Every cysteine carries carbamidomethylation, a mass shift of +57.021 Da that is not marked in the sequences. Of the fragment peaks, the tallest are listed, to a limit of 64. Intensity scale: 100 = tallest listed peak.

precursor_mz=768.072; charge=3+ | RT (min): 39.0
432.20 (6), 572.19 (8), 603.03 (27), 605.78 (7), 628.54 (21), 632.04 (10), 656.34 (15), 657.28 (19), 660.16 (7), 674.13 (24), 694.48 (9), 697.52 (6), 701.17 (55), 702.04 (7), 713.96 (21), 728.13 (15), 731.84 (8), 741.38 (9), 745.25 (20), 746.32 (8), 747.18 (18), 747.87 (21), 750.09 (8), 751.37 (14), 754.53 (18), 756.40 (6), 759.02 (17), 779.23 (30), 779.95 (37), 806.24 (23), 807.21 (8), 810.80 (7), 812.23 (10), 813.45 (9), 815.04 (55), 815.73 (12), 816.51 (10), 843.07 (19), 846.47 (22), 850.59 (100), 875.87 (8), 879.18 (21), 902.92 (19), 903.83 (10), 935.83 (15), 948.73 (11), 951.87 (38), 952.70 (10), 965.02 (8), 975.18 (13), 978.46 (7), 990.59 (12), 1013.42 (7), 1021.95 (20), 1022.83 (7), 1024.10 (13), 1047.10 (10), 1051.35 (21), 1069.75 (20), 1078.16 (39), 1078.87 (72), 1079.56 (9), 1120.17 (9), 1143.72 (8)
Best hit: RVPPM[Oxidation]FVPMAIGNMAAGNTAIK
Posterior probability: 65%
Runners-up: RVPPMFVPM[Oxidation]AIGNMAAGNTAIK (prob. 35%)
The fragments leave the site open.
From protein: 3-oxoacyl-[acyl-carrier-protein] synthase 2 (C8U37_10974, A0A2T5IKG9)
Position in protein: 127-148
Taxon: Trichococcus patagoniensis
Fragment assignments (first sequence):
y(4)	432.20
y(6)	603.03
y(7)	674.13
y(8)	745.25
y(16) 2+	779.95
y(19) 2+	975.18
y(20) 2+	1024.10
b(7)	843.07
b(13) 2+	713.96
b(14) 2+	779.23
b(15) 2+	815.04
b(16) 2+	850.59
b(18) 2+	935.83
b(20) 2+	1021.95
b(21) 2+	1078.87
y(8)-NH3	728.13
y(8) M+1	746.32

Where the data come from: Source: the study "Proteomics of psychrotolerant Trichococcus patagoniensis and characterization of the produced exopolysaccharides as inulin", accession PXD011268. The specimen is from Trichococcus patagoniensis. The sample: strain: DSM 18806T; material: cells; treatment: growth at 0 °C; extract: French press lysate, in-gel tryptic digest; fraction: gel slice c. Proteolysis was carried out with trypsin. Instrument used: LTQ Orbitrap. Fragmentation used: CID. Expect fragment mass errors of up to 0.5 m/z.